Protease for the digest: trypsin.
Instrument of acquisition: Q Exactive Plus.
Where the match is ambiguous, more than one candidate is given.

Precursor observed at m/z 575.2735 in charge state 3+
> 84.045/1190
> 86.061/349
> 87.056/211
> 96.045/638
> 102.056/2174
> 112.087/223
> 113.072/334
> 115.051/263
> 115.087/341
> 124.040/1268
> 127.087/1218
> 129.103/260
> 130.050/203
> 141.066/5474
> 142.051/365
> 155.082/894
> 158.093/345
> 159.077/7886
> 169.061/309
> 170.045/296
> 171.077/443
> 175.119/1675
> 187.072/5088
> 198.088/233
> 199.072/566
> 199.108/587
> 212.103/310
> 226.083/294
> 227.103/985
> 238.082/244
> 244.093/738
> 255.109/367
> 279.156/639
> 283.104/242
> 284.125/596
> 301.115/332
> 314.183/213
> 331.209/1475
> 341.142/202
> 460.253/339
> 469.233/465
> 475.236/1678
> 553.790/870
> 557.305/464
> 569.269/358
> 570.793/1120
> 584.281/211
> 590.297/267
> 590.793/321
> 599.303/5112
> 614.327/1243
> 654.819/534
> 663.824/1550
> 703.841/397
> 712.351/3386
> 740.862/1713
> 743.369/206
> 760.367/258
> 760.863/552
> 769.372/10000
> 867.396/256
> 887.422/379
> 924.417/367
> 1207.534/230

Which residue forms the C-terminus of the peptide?
R, arginine.

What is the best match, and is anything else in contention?
GEGGPQ[Deamidated]GPRGSEGPQ[Deamidated]GVR
Match probability: 0.99
Lower-ranked matches: none

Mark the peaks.
84.05 [E-H2O immonium], 87.06 [internal-GG-CO], 102.06 [E immonium], 112.09 [R-NH3 immonium], 115.05 [internal-GG], 127.09 [internal-GP-CO], 155.08 [internal-GP], 158.09 [y1-NH3], 159.08 [a2], 169.06 [b2-H2O], 175.12 [y1], 187.07 [b2], 199.11 [internal-PQ[Deamidated]-CO], 212.10 [internal-GGP], 226.08 [b3-H2O], 227.10 [internal-PQ[Deamidated]], 244.09 [b3], 279.16 [y5(2+)], 283.10 [b4-H2O], 284.13 [internal-GPQ[Deamidated]], 301.12 [b4], 314.18 [y3-NH3], 331.21 [y3], 460.25 [y4], 557.31 [y5], 569.27 [precursor-H2O(3+)], 570.79 [y11(2+)], 584.28 [internal-PRGSEG], 590.30 [y12-H2O(2+)], 590.79 [y12-NH3(2+)], 599.30 [y12(2+)], 614.33 [y6], 654.82 [y13-H2O(2+)], 663.82 [y13(2+)], 703.84 [y14-NH3(2+)], 712.35 [y14(2+)], 740.86 [y15(2+)], 743.37 [y7], 760.37 [y16-H2O(2+)], 760.86 [y16-NH3(2+)], 769.37 [y16(2+)], 887.42 [y9]

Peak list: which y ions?
y1, y3, y4, y5, y6, y7, y9, y11, y12, y13, y14, y15 and y16.

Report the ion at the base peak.
m/z 769.372: y16(2+), the last 16 residues (GGPQGPRGSEGPQGVR), charge 2+.

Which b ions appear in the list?
b2, b3 and b4.

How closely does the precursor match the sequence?
theoretical_mz=575.2713; error=+3.8 ppm.